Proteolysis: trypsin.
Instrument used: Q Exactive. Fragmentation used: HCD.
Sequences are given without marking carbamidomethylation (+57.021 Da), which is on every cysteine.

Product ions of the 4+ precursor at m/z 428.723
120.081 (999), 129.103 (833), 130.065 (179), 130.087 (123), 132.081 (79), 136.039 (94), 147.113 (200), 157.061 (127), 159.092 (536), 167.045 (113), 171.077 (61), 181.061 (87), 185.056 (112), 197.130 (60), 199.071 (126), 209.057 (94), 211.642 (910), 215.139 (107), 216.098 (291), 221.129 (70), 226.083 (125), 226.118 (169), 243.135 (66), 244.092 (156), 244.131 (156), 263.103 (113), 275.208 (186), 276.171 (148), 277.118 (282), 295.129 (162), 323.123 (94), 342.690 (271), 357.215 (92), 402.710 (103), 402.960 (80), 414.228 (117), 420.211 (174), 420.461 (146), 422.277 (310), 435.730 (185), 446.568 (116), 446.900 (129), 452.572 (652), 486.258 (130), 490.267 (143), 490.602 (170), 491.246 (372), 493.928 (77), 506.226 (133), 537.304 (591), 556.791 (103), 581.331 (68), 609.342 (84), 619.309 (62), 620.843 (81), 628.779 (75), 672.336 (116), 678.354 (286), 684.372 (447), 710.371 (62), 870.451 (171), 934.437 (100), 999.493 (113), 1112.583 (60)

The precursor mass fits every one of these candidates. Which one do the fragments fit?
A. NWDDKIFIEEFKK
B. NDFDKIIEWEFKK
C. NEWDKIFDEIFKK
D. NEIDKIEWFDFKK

D = NEIDKIEWFDFKK. Per candidate, the matched b and y ions number 4 for A, 5 for B, 6 for C and 18 for D.

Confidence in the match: high, 99%
Interpreted peaks:
147.11 y1
275.21 y2
422.28 y3
211.64 y3^2
537.30 y4
684.37 y5
342.69 y5^2
870.45 y6
435.73 y6^2
999.49 y7
1112.58 y8
556.79 y8^2
620.84 y9^2
414.23 y9^3
678.35 y10^2
452.57 y10^3
490.27 y11^3
244.09 b2
129.10 y1-H2O
130.09 y1-NH3
491.25 y7-H2O^2
226.08 b2-H2O
216.10 a2
215.14 EI-CO internal
243.14 EI internal
244.13 DK internal
263.10 FD internal
276.17 FK internal
357.22 IDK internal
486.26 EIDK internal
120.08 immonium F
159.09 immonium W
490.60 y11^3 iso1